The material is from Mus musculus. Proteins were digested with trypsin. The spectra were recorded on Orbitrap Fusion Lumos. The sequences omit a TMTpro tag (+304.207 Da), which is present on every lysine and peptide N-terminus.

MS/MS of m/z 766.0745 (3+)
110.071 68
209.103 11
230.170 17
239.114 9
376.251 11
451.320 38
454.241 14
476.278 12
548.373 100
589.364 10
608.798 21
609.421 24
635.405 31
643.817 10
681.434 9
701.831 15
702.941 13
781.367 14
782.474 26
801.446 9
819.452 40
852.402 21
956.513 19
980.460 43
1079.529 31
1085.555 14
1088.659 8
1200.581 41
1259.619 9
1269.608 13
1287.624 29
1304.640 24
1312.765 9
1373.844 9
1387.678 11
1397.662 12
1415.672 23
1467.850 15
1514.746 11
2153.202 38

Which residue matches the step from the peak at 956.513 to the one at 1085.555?
Gap of 129.042 observed, consistent with residue mass 129.043 for glutamate (E).

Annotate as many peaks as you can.
ion	m/z
y(1)	451.320
y(2)	548.373
y(3)	635.405
y(4)	782.474
b(2)	476.278
b(3)	589.364
b(5)	819.452
b(6)	956.513
b(7)	1085.555
b(8)	1200.581
b(9)	1287.624
b(10)	1415.672
b(11)	1514.746
b(5)-H2O	801.446
b(9)-H2O	1269.608
b(10)-H2O	1397.662
a(9)	1259.619
a(10)	1387.678
int TH	239.114
imm(H)	110.071

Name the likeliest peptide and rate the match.
GNLETHEDSQVFSPK
Confidence: 0.99

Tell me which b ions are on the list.
b2, b3, b5, b6, b7, b8, b9, b10 and b11.

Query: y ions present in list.
y1, y2, y3 and y4.

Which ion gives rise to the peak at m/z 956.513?
The signal at m/z 956.513 is annotated b(6): the first 6 residues (GNLETH), charge 1+.

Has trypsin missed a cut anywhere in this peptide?
Count: 0.